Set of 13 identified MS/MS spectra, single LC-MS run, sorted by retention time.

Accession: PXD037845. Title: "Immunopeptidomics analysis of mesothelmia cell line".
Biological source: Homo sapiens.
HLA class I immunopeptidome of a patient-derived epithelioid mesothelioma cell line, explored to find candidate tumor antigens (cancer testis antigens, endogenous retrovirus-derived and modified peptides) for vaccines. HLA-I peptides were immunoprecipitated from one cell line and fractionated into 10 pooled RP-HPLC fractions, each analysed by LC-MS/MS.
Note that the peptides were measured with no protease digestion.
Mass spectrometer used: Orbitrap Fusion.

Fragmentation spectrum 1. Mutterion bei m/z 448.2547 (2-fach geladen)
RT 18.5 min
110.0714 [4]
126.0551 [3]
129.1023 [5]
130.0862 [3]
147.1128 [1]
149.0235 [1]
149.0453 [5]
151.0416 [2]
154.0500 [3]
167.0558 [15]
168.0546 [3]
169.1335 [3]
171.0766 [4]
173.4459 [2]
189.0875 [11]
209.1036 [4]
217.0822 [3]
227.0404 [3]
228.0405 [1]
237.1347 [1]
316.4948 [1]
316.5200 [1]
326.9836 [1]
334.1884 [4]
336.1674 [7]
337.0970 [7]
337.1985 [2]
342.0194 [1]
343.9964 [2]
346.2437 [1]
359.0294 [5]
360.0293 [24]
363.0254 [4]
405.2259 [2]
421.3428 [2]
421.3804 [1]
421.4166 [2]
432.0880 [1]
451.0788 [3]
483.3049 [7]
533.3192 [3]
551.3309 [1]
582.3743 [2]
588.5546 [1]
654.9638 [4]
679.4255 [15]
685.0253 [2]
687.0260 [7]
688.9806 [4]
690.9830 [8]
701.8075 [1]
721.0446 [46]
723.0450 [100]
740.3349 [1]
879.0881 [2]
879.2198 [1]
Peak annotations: 147.1128 y1 +K | 346.2437 y3 +AK | 483.3049 y4 +H | 582.3743 y5 +V | 679.4255 y6 +P | 217.0822 b2 +SE | 129.1023 y1-H2O | 130.0862 y1-NH3 | 189.0875 a2 | 110.0714 immonium H
Putative peptide: SEPVHAKK
Conf.: fairly high
Modified residues: none | Order taken from the database: S1-E2, A6-K7

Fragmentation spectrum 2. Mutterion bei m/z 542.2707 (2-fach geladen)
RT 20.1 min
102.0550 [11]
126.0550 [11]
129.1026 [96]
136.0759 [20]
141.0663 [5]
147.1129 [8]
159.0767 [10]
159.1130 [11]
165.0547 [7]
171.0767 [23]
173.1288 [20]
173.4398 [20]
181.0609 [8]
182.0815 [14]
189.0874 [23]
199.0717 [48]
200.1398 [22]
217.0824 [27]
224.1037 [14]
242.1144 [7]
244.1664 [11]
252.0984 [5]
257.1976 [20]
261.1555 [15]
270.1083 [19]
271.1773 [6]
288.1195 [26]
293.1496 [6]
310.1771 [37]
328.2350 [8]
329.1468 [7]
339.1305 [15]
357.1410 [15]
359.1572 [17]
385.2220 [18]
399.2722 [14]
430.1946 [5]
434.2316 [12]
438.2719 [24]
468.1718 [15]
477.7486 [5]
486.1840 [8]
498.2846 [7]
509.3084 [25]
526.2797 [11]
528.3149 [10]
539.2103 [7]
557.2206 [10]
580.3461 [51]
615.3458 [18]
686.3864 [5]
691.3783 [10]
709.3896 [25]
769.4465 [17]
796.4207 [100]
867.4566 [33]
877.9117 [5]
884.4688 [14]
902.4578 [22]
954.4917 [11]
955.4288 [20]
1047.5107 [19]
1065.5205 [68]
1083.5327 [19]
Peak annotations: 182.0815 y1 +Y | 310.1771 y2 +K | 438.2719 y3 +K | 509.3084 y4 +A | 580.3461 y5 +A | 709.3896 y6 +E | 796.4207 y7 +S | 867.4566 y8 +A | 434.2316 y8^2 | 954.4917 y9 +S | 477.7486 y9^2 | 217.0824 b2 +ES | 288.1195 b3 +A | 902.4578 b9 | 293.1496 y2-NH3 | 691.3783 y6-H2O | 199.0717 b2-H2O | 270.1083 b3-H2O | 357.1410 b4-H2O | 486.1840 b5-H2O | 557.2206 b6-H2O | 102.0550 a1 | 189.0874 a2 | 1083.5327 precursor | 141.0663 SA-H2O internal | 159.0767 SA internal | 200.1398 AK internal | 257.1976 KK internal | 271.1773 AAK internal | 328.2350 AKK internal | 359.1572 ASEA internal | 399.2722 AAKK internal | 136.0759 immonium Y
Putative peptide: ESASEAAKKY
Conf.: high
Modified residues: none | Order taken from the database: none

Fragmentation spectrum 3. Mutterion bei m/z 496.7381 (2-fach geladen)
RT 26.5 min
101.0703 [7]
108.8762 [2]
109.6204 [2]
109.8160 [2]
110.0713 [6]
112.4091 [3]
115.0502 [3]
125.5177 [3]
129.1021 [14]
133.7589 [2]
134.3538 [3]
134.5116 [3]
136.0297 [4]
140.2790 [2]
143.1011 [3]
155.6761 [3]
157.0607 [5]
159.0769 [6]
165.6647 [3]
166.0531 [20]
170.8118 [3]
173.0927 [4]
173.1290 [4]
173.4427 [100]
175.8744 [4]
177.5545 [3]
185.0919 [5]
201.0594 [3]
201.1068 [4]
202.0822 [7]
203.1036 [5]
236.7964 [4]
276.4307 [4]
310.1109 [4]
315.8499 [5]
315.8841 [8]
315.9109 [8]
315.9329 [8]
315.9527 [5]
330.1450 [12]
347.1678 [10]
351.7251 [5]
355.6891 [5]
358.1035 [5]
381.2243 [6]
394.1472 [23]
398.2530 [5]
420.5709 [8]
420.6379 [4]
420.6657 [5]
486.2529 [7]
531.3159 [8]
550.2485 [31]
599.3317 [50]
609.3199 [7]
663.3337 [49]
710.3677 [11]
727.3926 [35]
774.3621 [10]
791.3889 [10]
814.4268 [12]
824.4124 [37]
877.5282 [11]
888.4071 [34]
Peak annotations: 166.0531 y1 +M(ox) | 394.1472 y3 +PM | 550.2485 y4 +R | 663.3337 y5 +L | 791.3889 y6 +Q | 202.0822 b2 +NS | 330.1450 b3 +Q | 599.3317 b5 +LR | 486.2529 y4-CH4SO | 727.3926 y6-CH4SO | 774.3621 y6-NH3 | 814.4268 y7-CH4SO | 398.2530 QLR internal | 101.0703 immonium Q
Putative peptide: NSQLRPMM(ox)
Conf.: fairly high
Could also be: NSQLRPM(ox)M [very low]
Modified residues: oxidation on M8 | Order taken from the database: N1-S2, P6-M7

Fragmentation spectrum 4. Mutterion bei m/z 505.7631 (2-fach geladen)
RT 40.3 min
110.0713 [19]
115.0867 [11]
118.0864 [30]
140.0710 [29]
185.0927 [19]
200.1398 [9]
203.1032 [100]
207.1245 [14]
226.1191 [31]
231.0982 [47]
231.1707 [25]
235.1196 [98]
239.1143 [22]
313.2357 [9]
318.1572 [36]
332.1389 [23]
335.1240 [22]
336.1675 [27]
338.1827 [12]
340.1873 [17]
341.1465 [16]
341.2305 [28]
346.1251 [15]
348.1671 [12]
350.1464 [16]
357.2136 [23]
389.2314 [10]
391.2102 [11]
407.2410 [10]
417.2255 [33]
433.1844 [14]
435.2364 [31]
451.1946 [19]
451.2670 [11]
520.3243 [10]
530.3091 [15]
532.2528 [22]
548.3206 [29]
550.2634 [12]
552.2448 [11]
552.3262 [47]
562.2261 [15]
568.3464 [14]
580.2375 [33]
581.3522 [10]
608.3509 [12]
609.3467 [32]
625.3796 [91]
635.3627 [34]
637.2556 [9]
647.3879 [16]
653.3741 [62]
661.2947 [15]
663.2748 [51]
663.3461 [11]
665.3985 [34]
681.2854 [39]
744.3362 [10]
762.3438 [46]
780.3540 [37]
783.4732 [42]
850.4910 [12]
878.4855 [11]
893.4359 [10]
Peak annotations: 118.0864 y1 +V | 231.1707 y2 +L | 568.3464 y5 +HTV | 665.3985 y6 +P | 231.0982 b2 +TE | 346.1251 b3 +D | 580.2375 b5 +PH | 681.2854 b6 +T | 341.1465 b6^2 | 780.3540 b7 +V | 893.4359 b8 +L | 647.3879 y6-H2O | 562.2261 b5-H2O | 663.2748 b6-H2O | 332.1389 b6-H2O^2 | 762.3438 b7-H2O | 203.1032 a2 | 552.2448 a5 | 318.1572 PHT-H2O internal | 336.1675 PHT internal | 338.1827 HTV internal | 350.1464 DPH internal | 435.2364 PHTV internal | 451.1946 DPHT internal | 451.2670 HTVL internal | 548.3206 PHTVL internal | 110.0713 immonium H
Putative peptide: TEDPHTVLV
Conf.: high
Modified residues: none | Order taken from the database: T1-E2

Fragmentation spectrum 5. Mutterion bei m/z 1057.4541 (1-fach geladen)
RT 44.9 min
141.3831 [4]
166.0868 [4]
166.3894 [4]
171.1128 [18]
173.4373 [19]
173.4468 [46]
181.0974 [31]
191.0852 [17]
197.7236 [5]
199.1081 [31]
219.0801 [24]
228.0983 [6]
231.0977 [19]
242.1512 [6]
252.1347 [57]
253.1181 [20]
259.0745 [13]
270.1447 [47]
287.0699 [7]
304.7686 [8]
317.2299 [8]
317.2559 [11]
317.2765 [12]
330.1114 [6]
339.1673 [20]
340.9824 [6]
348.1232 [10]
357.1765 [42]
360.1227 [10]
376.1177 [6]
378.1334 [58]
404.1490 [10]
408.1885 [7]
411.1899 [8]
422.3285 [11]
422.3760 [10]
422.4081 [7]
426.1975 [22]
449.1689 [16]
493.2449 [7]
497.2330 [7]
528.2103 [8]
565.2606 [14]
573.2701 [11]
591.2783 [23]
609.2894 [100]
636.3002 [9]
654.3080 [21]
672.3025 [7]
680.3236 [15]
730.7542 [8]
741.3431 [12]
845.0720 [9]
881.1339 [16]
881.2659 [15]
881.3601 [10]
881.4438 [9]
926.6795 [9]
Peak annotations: 166.0868 y1 +F | 253.1181 y2 +S | 411.1899 y4 +AS | 609.2894 y6 +PT | 680.3236 y7 +A | 231.0977 b2 +TE | 378.1334 b3 +M(ox) | 449.1689 b4 +A | 591.2783 y6-H2O | 528.2103 b5-H2O | 654.3080 b7-CH4SO | 741.3431 b8-CH4SO | 252.1347 APT-H2O internal | 270.1447 APT internal | 330.1114 EM(ox)A-H2O internal | 348.1232 EM(ox)A internal | 357.1765 PTAS internal
Putative peptide: TEM(ox)APTASSF
Conf.: high
Modified residues: oxidation on M3 | Order taken from the database: T1-E2, P5-T6, A7-S8

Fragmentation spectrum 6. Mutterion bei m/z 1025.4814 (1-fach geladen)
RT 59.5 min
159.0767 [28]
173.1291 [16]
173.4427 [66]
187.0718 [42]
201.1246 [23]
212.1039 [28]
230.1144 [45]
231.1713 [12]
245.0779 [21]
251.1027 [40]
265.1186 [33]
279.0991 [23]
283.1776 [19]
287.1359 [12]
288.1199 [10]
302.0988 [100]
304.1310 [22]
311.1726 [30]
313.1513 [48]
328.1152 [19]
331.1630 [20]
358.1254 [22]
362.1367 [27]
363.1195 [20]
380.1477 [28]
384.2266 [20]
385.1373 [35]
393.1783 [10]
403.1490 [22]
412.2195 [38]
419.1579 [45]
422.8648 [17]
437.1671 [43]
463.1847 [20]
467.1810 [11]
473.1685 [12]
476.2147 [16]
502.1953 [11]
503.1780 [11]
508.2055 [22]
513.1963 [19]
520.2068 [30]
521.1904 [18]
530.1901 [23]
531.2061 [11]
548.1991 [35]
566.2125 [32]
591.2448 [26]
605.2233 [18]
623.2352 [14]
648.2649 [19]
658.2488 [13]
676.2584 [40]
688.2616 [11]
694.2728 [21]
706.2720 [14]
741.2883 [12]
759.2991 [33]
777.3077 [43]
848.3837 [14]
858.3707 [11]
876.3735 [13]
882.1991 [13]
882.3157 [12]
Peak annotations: 231.1713 y2 +VI | 187.0718 b2 +GE | 302.0988 b3 +D | 566.2125 b5 +YT | 623.2352 b6 +G | 694.2728 b7 +A | 548.1991 b5-H2O | 605.2233 b6-H2O | 676.2584 b7-H2O | 777.3077 b8-H2O | 876.3735 b9-H2O | 159.0767 a2 | 212.1039 TGA-H2O internal | 230.1144 TGA internal | 331.1630 TGAT internal | 362.1367 DYT-H2O internal | 380.1477 DYT internal | 393.1783 YTGA internal | 437.1671 DYTG internal
Putative peptide: GEDYTGATVI
Conf.: fairly high
Modified residues: none | Order taken from the database: G1-E2, Y4-T5, V9-I10

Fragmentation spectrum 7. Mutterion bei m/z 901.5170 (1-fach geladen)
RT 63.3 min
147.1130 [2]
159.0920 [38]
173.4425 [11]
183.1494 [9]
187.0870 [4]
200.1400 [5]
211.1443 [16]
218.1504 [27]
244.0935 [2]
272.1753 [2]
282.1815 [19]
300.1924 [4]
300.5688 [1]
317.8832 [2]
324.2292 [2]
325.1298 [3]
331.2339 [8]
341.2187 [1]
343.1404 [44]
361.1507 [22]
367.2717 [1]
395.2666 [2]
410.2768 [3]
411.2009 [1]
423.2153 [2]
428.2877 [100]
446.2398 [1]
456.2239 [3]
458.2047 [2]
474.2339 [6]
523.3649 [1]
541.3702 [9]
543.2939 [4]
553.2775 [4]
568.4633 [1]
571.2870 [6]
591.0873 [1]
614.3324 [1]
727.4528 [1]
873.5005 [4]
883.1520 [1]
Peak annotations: 147.1130 y1 +K | 218.1504 y2 +A | 331.2339 y3 +L | 428.2877 y4 +P | 541.3702 y5 +L | 727.4528 y6 +W | 361.1507 b3 +SSW | 474.2339 b4 +L | 571.2870 b5 +P | 200.1400 y2-H2O | 410.2768 y4-H2O | 456.2239 b4-H2O | 553.2775 b5-H2O | 446.2398 a4 | 543.2939 a5 | 183.1494 LP-CO internal | 211.1443 LP internal | 282.1815 PLA internal | 324.2292 LPL internal | 395.2666 LPLA internal | 159.0920 immonium W
Putative peptide: SSWLPLAK
Conf.: high
Modified residues: none | Order taken from the database: none

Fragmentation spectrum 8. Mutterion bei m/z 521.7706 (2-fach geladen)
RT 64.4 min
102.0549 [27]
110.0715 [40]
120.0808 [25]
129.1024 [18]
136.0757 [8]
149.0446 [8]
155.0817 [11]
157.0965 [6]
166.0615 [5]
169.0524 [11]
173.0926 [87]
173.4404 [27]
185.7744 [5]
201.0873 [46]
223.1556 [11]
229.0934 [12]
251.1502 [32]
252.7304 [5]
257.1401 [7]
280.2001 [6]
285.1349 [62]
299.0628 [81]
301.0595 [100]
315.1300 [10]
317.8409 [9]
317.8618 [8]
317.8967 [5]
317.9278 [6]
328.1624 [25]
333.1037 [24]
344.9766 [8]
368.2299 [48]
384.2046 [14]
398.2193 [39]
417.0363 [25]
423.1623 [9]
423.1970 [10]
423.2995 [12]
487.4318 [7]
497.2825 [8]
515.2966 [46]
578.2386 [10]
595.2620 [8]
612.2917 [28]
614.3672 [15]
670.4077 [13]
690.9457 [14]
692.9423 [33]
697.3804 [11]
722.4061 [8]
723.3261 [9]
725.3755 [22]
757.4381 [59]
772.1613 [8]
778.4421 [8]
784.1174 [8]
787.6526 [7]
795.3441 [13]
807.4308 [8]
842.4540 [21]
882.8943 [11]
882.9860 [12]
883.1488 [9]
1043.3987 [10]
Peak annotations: 368.2299 y3 +HLV | 515.2966 y4 +F | 614.3672 y5 +V | 842.4540 y7 +NN | 201.0873 b2 +AE | 315.1300 b3 +N | 795.3441 b7-NH3 | 173.0926 a2 | 328.1624 NNV internal | 384.2046 VFH internal | 398.2193 FHL internal | 102.0549 immonium E | 110.0715 immonium H | 120.0808 immonium F
Putative peptide: AENNVFHLV
Conf.: high
Modified residues: none | Order taken from the database: A1-E2, H7-V9

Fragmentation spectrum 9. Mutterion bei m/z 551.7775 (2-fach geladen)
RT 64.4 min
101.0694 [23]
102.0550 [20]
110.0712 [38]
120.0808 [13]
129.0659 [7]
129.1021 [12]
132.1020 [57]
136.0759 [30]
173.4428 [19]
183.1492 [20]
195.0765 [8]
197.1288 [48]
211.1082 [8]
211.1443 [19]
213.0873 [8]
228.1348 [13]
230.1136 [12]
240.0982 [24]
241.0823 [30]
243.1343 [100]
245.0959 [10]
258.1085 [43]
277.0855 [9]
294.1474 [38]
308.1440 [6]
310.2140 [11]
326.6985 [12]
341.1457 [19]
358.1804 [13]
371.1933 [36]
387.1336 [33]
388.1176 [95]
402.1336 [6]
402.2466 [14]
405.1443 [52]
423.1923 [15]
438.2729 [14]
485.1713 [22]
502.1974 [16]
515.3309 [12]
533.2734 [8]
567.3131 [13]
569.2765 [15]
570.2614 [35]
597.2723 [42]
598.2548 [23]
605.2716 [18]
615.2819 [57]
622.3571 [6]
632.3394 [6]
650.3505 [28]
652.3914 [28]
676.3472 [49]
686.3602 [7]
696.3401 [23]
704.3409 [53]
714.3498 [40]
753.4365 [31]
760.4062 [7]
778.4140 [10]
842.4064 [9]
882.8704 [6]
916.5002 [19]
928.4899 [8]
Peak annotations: 132.1020 y1 +L | 258.1085 b2 +QE | 405.1443 b3 +M(ox) | 502.1974 b4 +P | 615.2819 b5 +L | 714.3498 b6 +V | 842.4064 b7 +Q | 243.1343 y2-H2O | 371.1933 y3-H2O | 240.0982 b2-H2O | 241.0823 b2-NH3 | 341.1457 b3-CH4SO | 387.1336 b3-H2O | 388.1176 b3-NH3 | 485.1713 b4-NH3 | 597.2723 b5-H2O | 598.2548 b5-NH3 | 650.3505 b6-CH4SO | 696.3401 b6-H2O | 778.4140 b7-CH4SO | 101.0694 a1 | 230.1136 a2 | 183.1492 PL-CO internal | 211.1443 PL internal | 228.1348 VQ internal | 245.0959 M(ox)P internal | 277.0855 EM(ox) internal | 310.2140 PLV internal | 358.1804 M(ox)PL internal | 438.2729 PLVQ internal | 567.3131 PLVQE internal | 102.0550 immonium E
Putative peptide: QEM(ox)PLVQEL
Conf.: high
Modified residues: oxidation on M3 | Order taken from the database: Q1-E2

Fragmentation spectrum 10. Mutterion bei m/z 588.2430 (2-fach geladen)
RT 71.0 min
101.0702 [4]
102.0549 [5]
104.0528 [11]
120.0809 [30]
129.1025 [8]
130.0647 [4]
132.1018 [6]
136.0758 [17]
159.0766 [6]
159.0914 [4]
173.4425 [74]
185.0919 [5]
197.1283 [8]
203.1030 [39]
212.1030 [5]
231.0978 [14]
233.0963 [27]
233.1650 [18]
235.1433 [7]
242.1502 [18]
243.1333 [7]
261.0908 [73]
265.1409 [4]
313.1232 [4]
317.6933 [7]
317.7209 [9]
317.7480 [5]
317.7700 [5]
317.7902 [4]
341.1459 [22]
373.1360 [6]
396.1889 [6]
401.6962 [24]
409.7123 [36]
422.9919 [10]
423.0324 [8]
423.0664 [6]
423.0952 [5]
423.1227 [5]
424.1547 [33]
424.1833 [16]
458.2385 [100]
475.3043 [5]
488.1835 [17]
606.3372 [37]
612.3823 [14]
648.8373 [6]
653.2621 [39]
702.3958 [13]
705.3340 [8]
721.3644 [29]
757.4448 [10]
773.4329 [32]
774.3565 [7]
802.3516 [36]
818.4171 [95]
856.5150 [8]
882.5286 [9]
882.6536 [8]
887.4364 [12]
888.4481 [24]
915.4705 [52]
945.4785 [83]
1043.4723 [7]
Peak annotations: 313.1232 y2 +M(ox)F | 653.2621 y6 | 261.0908 b2 +ME | 424.1547 b3 +Y | 233.0963 a2 | 102.0549 immonium E | 104.0528 immonium M | 120.0809 immonium F | 136.0758 immonium Y
Putative peptide: MEYVPGGEM(ox)F
Conf.: fairly high
Modified residues: oxidation on M9 | Order taken from the database: M1-E2, P5-E8, M9-F10

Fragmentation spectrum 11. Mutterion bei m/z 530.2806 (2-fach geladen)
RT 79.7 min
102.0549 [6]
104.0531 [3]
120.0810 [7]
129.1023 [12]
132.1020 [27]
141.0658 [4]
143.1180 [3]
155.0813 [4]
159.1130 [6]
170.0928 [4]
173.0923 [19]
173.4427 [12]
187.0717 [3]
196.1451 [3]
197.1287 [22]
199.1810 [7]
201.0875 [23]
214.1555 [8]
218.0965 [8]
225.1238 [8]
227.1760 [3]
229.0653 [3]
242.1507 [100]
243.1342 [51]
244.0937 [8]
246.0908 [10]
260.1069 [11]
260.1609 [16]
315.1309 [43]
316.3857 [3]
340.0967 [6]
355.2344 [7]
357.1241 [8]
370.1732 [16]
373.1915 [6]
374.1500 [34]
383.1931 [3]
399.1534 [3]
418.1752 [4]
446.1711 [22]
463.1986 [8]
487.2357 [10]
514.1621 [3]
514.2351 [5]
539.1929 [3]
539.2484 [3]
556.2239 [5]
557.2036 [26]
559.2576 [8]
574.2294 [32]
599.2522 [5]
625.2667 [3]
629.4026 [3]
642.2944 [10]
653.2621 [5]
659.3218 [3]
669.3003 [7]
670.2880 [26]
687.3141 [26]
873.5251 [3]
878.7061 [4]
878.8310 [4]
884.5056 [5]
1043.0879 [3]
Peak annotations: 132.1020 y1 +L | 260.1609 y2 +Q | 201.0875 b2 +AE | 315.1309 b3 +N | 446.1711 b4 +M | 574.2294 b5 +Q | 687.3141 b6 +I | 242.1507 y2-H2O | 243.1342 y2-NH3 | 355.2344 y3-H2O | 556.2239 b5-H2O | 557.2036 b5-NH3 | 669.3003 b6-H2O | 670.2880 b6-NH3 | 173.0923 a2 | 418.1752 a4 | 659.3218 a6 | 199.1810 II-CO internal | 218.0965 NM-CO internal | 227.1760 II internal | 244.0937 EN internal | 246.0908 NM internal | 260.1069 MQ internal | 373.1915 MQI internal | 374.1500 NMQ internal | 487.2357 NMQI internal | 102.0549 immonium E | 104.0531 immonium M
Putative peptide: AENMQIIQL
Conf.: high
Modified residues: none | Order taken from the database: A1-E2

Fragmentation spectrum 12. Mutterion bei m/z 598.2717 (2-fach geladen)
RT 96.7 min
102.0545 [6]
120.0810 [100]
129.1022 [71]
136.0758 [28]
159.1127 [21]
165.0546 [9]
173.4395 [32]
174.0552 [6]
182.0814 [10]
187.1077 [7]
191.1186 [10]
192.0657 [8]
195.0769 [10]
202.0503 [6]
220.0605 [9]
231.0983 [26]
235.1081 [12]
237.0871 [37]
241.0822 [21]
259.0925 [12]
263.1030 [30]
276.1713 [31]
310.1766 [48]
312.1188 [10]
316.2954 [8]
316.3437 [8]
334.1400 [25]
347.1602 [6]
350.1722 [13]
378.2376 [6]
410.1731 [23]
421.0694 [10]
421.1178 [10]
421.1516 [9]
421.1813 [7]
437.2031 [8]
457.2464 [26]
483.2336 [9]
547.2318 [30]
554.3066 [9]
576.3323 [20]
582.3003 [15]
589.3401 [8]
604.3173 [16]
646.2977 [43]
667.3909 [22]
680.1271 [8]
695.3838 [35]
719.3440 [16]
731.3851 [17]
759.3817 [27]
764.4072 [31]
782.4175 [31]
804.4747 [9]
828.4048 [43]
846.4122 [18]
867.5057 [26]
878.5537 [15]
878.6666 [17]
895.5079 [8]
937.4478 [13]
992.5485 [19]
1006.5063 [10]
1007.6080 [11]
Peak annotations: 182.0814 y1 +Y | 310.1766 y2 +K | 457.2464 y3 +F | 604.3173 y4 +F | 719.3440 y5 +D | 937.4478 y7 +AF | 259.0925 b2 +EE | 241.0822 b2-H2O | 312.1188 b3-H2O | 102.0545 a1 | 231.0983 a2 | 334.1400 AFD internal | 410.1731 FDF internal | 120.0810 immonium F | 136.0758 immonium Y
Putative peptide: EEAFDFFKY
Conf.: high
Modified residues: none | Order taken from the database: A3-F4

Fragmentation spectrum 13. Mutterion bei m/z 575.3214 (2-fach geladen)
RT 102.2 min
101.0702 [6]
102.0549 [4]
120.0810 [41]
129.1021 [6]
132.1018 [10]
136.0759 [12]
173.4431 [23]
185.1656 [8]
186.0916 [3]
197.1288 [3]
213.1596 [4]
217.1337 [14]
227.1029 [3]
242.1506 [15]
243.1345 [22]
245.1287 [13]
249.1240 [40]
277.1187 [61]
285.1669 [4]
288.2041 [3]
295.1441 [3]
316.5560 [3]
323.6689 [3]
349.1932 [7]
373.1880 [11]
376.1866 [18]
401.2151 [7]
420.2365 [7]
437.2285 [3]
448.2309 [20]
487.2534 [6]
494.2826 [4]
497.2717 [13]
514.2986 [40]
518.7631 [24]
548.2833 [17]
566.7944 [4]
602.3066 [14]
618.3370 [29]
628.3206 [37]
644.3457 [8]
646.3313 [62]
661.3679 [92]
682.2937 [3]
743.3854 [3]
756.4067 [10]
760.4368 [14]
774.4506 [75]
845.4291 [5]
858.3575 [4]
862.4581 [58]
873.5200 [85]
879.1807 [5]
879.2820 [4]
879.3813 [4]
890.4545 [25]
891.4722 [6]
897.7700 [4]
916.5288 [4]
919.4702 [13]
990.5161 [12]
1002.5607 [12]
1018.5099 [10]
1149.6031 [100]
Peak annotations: 132.1018 y1 +I | 288.2041 y2 +R | 514.2986 y4 +PE | 661.3679 y5 +F | 774.4506 y6 +I | 873.5200 y7 +V | 1002.5607 y8 +E | 277.1187 b2 +FE | 376.1866 b3 +V | 497.2717 y4-NH3 | 644.3457 y5-NH3 | 249.1240 a2 | 185.1656 VI-CO internal | 213.1596 VI internal | 217.1337 FP-CO internal | 227.1029 PE internal | 245.1287 FP internal | 487.2534 IFPE internal | 102.0549 immonium E | 120.0810 immonium F
Putative peptide: FEVIFPERI
Conf.: high
Modified residues: none | Order taken from the database: P6-E7